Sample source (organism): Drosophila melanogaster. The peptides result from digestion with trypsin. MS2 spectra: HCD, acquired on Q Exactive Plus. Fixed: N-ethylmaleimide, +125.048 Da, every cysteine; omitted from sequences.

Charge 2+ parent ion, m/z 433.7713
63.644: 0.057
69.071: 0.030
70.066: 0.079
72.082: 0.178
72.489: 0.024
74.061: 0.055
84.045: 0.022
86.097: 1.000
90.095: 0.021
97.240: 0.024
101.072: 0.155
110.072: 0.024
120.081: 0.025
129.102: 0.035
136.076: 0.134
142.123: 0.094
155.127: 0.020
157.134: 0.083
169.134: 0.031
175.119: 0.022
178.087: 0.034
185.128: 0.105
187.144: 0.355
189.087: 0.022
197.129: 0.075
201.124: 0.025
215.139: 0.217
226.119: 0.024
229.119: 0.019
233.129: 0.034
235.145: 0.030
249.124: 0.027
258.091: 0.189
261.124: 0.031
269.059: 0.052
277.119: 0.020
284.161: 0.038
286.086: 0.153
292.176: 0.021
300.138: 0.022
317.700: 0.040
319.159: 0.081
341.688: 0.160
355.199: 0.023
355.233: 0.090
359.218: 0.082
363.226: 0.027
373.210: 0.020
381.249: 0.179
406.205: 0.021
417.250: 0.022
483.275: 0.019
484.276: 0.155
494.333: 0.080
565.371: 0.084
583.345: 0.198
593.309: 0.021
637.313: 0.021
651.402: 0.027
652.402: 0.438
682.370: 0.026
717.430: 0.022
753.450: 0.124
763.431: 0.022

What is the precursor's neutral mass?
865.528 Da, found by subtracting 1.00728 from the m/z and multiplying the difference by 2.

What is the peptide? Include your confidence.
1) ITSALPVR[+10.0083], 99%

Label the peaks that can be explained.
- immonium P, 70.066
- immonium V, 72.082
- immonium T, 74.061
- immonium L/I, 86.097
- y1+, 185.128
- a2+, 187.144
- internal-TS, 189.087
- b2-H2O+, 197.129
- b2+, 215.139
- b3-H2O+, 284.161
- y6-H2O++, 317.700
- b4-H2O+, 355.199
- b4+, 373.210
- y3+, 381.249
- y4+, 494.333
- y5+, 565.371
- b6+, 583.345
- y6+, 652.402
- y7+, 753.450